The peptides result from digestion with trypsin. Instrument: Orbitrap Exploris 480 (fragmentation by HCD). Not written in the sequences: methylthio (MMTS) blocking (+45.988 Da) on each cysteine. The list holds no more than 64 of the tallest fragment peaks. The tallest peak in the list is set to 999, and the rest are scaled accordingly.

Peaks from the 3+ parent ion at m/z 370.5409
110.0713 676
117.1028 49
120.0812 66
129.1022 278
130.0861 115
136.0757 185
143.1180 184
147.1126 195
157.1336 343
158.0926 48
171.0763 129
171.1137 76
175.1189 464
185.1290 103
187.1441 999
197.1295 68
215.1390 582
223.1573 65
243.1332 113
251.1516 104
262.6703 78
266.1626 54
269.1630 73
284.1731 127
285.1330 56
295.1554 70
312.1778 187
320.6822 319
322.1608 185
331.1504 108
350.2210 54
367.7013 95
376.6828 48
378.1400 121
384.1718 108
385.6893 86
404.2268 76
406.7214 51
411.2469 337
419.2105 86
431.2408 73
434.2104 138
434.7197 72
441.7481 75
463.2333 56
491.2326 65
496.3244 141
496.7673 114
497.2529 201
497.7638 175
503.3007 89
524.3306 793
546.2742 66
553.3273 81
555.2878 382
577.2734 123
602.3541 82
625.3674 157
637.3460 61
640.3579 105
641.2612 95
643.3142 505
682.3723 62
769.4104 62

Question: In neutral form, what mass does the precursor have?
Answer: From (m/z − 1.00728) × 3 we get 1108.601 Da.

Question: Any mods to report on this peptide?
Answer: Nope.

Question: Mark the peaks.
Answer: 175.1189 (y1+); 404.2268 (y3+); 503.3007 (y4+); 640.3579 (y5+); 320.6822 (y5++); 769.4104 (y6+); 441.7481 (y7++); 158.0926 (y1-NH3+); 376.6828 (y6-NH3++); 496.7673 (y8-H2O++); 497.2529 (y8-NH3++); 295.1554 (b5-H2O++); 110.0713 (immonium H)

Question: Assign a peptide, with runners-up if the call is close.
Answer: VQLEHVQTR (0.99)

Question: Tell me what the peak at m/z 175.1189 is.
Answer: m/z 175.1189 = y1+; the last residue (R), charge 1+.

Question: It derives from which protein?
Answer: E3 ubiquitin-protein ligase BRE1B (Rnf40, Q8CJB9), residues 876 to 884.

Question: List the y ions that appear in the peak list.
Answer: y1, y3, y4, y5, y6 and y7.